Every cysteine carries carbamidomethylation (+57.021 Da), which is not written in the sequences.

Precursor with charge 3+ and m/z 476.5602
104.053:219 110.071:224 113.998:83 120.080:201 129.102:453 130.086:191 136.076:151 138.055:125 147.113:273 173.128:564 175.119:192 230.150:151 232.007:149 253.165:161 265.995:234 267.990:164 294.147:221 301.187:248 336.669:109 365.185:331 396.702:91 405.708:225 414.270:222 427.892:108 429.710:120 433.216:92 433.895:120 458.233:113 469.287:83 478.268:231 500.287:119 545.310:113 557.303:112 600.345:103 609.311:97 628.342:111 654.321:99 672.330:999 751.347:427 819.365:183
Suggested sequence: LRTEGDM[Oxidation]MLAM[Oxidation]K, probability 98%
Modifications: oxidation on M7 and oxidation on M11; Chemical formula: C57H102N16O20S3; Mass error: -2.1 ppm; Matched intensity: 55%; Backbone bonds with an ion: 8 of 11; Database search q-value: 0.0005; Order taken from the database: L1-E4
Interpreted peaks:
mz,ion
147.113,y1+
294.147,y2+
365.185,y3+
478.268,y4+
609.311,y5+
500.287,b4+
557.303,b5+
672.330,b6+
336.669,b6++
819.365,b7+
129.102,y1-H2O+
130.086,y1-NH3+
230.150,y2-CH4SO+
301.187,y3-CH4SO+
414.270,y4-CH4SO+
545.310,y5-CH4SO+
253.165,b2-NH3+
654.321,b6-H2O+
104.053,Imm-M

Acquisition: Digestion enzyme: trypsin. For these measurements the instrument was LTQ Orbitrap Velos and fragmentation was done by HCD.